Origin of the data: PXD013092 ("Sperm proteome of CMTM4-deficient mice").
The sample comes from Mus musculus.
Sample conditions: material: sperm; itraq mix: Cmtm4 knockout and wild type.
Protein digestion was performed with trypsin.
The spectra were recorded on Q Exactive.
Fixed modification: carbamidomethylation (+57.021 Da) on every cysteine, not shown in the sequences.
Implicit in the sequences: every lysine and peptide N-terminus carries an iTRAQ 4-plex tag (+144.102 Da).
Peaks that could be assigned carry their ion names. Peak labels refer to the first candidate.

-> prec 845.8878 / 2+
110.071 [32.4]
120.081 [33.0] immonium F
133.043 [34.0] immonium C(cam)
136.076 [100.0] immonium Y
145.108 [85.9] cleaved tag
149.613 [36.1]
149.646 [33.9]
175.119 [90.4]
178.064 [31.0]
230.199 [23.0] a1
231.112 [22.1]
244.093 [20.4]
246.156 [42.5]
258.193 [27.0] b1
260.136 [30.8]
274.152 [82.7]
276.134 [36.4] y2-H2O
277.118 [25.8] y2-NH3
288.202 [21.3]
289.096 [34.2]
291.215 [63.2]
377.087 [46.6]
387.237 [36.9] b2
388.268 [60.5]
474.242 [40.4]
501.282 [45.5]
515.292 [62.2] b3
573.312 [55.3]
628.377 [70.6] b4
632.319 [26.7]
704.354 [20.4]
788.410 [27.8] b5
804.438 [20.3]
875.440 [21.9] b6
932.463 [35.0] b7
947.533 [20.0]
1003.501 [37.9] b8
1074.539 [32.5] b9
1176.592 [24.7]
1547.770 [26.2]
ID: IEQLCSGAAYCQF (very strong)
Modified residues: only the fixed ones; Formula: C70[13C]3H111N18[15N]O23S2; Error: -0.1 ppm; Share of listed intensity explained: 43%; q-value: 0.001; Observed mass: 1689.761 Da; Order taken from the database: Y10-F13